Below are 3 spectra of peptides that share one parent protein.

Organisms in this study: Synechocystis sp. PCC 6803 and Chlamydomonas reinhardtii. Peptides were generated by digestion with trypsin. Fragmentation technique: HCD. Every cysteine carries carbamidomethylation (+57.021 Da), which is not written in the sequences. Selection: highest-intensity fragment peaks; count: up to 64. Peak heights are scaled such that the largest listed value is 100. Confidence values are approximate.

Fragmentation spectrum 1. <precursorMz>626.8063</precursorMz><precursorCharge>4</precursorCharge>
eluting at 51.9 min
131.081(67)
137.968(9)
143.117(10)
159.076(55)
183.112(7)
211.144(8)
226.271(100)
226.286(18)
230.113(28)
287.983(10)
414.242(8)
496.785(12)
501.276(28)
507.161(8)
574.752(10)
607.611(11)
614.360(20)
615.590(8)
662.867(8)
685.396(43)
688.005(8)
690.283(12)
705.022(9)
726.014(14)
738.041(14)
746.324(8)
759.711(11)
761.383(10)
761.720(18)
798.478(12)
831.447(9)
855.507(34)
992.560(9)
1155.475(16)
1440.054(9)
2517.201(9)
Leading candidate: SAAVDDHM[Oxidation]THVFGQHGLAISAAPR
Probability correct: 99%
Other possibilities: nothing close
Identified fragments:
414.24 y4
501.28 y5
614.36 y6
685.40 y7
798.48 y8
855.51 y9
992.56 y10
496.79 y10 2+
831.45 y16 2+
726.01 y20 3+
159.08 b2
230.11 b3
131.08 a2

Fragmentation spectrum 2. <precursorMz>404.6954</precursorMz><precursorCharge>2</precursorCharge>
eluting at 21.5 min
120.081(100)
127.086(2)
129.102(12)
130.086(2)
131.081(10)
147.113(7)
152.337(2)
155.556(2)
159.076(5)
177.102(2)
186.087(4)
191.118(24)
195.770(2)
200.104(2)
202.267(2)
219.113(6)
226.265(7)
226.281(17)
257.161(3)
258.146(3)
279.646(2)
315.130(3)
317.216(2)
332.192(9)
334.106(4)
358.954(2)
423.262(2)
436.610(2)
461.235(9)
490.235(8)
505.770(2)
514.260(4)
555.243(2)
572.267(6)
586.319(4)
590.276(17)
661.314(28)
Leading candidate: FAEEGQK
Probability correct: 99%
Other possibilities: nothing close
Identified fragments:
147.11 y1
332.19 y3
461.24 y4
590.28 y5
661.31 y6
219.11 b2
129.10 y1-H2O
130.09 y1-NH3
257.16 y2-H2O
258.15 y2-NH3
572.27 y5-H2O
191.12 a2
186.09 int GQ
315.13 int EGQ
120.08 imm. F

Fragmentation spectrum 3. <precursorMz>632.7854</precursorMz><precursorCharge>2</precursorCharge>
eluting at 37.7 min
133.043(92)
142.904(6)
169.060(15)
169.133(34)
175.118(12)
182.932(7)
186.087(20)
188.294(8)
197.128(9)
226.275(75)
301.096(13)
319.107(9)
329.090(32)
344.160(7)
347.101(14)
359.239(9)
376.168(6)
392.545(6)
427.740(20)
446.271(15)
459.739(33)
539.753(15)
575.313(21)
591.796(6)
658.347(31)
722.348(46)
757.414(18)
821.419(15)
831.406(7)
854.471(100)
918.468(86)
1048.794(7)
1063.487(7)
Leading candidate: EGCPVM[Oxidation]ESAIR
Probability correct: 99%
Other possibilities: nothing close
Identified fragments:
175.12 y1
359.24 y3
446.27 y4
575.31 y5
722.35 y6
821.42 y7
918.47 y8
459.74 y8 2+
539.75 y9 2+
347.10 b3
658.35 y6-CH4SO
757.41 y7-CH4SO
854.47 y8-CH4SO
427.74 y8-CH4SO 2+
169.06 b2-H2O
329.09 b3-H2O
319.11 a3
169.13 int PV-CO
197.13 int PV
344.16 int PVM[Oxidation]
133.04 imm. C(cam)

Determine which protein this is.
Uncharacterized protein (CHLRE_03g151650v5, A0A2K3DVQ6, Chlamydomonas reinhardtii).

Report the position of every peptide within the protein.
FAEEGQK (90-96), EGCPVMESAIR (97-107), SAAVDDHMTHVFGQHGLAISAAPR (237-260).

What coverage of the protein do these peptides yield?
Of the 278 residues in the protein, the peptides cover 42, or 15%.